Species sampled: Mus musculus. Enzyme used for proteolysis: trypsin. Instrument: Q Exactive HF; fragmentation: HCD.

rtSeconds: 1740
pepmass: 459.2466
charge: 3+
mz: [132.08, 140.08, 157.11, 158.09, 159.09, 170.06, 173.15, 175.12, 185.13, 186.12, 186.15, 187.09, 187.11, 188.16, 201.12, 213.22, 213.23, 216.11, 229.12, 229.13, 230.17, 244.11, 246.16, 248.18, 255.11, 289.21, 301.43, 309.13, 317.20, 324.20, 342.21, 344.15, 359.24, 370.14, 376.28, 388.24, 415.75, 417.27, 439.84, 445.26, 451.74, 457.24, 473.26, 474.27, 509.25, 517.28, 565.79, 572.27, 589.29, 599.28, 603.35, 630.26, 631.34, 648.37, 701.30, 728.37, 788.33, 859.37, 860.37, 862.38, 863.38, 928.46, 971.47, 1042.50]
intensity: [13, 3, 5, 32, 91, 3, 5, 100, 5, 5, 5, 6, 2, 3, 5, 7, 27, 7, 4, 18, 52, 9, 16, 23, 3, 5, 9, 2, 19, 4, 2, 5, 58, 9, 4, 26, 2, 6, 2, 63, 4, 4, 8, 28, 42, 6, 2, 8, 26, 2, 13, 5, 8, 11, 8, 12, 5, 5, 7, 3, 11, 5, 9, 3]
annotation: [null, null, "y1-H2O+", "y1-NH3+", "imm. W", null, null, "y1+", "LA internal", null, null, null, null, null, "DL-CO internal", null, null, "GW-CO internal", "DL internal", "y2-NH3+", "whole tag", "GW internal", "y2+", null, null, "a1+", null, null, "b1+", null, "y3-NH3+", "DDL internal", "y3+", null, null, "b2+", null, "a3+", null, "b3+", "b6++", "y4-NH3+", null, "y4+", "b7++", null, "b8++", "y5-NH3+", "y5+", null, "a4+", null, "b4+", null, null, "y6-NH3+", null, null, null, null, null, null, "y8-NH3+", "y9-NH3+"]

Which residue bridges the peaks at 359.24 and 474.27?
The peaks are 115.03 apart, matching aspartate (D) with residue mass 115.03.

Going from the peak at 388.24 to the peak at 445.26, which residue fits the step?
The gap comes to 57.02. The residue that fits is glycine (G), residue mass 57.02.

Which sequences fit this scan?
[+229.1629]-SAGWRDDLAR - firm